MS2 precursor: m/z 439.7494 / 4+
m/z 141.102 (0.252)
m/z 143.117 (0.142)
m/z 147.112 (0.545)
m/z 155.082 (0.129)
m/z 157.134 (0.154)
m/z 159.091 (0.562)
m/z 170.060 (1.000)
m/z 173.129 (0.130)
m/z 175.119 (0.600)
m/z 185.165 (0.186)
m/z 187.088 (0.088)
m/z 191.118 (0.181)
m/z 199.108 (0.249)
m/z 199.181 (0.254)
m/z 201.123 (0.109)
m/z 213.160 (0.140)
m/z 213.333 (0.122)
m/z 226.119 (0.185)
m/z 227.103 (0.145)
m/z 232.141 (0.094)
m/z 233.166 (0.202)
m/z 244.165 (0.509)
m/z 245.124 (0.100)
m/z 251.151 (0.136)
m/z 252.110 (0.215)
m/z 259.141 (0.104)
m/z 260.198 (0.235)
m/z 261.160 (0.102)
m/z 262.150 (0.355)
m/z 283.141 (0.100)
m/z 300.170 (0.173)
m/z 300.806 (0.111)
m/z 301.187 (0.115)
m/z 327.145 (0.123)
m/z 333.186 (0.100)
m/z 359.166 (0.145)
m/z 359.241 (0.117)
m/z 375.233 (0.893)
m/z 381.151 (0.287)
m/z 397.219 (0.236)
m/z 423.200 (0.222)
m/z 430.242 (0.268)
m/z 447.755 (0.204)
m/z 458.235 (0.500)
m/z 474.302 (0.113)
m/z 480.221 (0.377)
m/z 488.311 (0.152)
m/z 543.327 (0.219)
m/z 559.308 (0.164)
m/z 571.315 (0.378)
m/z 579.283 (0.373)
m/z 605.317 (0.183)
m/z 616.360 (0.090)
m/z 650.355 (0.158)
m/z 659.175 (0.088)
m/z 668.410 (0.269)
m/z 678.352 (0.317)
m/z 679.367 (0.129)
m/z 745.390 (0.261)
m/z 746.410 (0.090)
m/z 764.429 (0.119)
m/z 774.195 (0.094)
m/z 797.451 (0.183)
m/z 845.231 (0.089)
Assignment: [Carbamidomethyl]-GHEVVVIAPEASIHIK
Confidence: possible
Close rivals: GH[Carbamidomethyl]EVVVIAPEASIHIK (unlikely)
The peaks do not settle the modification site.
Observed mass: 1754.968 Da
Marked peaks, taking the likeliest candidate:
m/z 141.102 (0.252) n/a
m/z 143.117 (0.142) n/a
m/z 147.112 (0.545) y1+
m/z 155.082 (0.129) n/a
m/z 157.134 (0.154) n/a
m/z 159.091 (0.562) n/a
m/z 170.060 (1.000) n/a
m/z 173.129 (0.130) n/a
m/z 175.119 (0.600) n/a
m/z 185.165 (0.186) n/a
m/z 187.088 (0.088) n/a
m/z 191.118 (0.181) n/a
m/z 199.108 (0.249) n/a
m/z 199.181 (0.254) n/a
m/z 201.123 (0.109) n/a
m/z 213.160 (0.140) n/a
m/z 213.333 (0.122) n/a
m/z 226.119 (0.185) n/a
m/z 227.103 (0.145) n/a
m/z 232.141 (0.094) n/a
m/z 233.166 (0.202) n/a
m/z 244.165 (0.509) n/a
m/z 245.124 (0.100) n/a
m/z 251.151 (0.136) n/a
m/z 252.110 (0.215) b2+
m/z 259.141 (0.104) n/a
m/z 260.198 (0.235) y2+
m/z 261.160 (0.102) n/a
m/z 262.150 (0.355) n/a
m/z 283.141 (0.100) n/a
m/z 300.170 (0.173) n/a
m/z 300.806 (0.111) n/a
m/z 301.187 (0.115) n/a
m/z 327.145 (0.123) n/a
m/z 333.186 (0.100) n/a
m/z 359.166 (0.145) n/a
m/z 359.241 (0.117) n/a
m/z 375.233 (0.893) n/a
m/z 381.151 (0.287) b3+
m/z 397.219 (0.236) n/a
m/z 423.200 (0.222) n/a
m/z 430.242 (0.268) n/a
m/z 447.755 (0.204) y8++
m/z 458.235 (0.500) n/a
m/z 474.302 (0.113) n/a
m/z 480.221 (0.377) b4+
m/z 488.311 (0.152) n/a
m/z 543.327 (0.219) n/a
m/z 559.308 (0.164) n/a
m/z 571.315 (0.378) n/a
m/z 579.283 (0.373) b5+
m/z 605.317 (0.183) n/a
m/z 616.360 (0.090) n/a
m/z 650.355 (0.158) n/a
m/z 659.175 (0.088) n/a
m/z 668.410 (0.269) y6+
m/z 678.352 (0.317) b6+
m/z 679.367 (0.129) n/a
m/z 745.390 (0.261) n/a
m/z 746.410 (0.090) n/a
m/z 764.429 (0.119) n/a
m/z 774.195 (0.094) n/a
m/z 797.451 (0.183) y7+
m/z 845.231 (0.089) n/a

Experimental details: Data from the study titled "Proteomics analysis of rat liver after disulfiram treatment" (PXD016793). Organism of origin: Rattus norvegicus. Sample details: strain: Sprague-Dawley; material: liver; treatment: none (standard diet alone); dose: 0 mg/kg body weight; medium: standard diet; time: 12 weeks. Digestion: trypsin. Acquisition details: instrument Q Exactive, fragmentation HCD.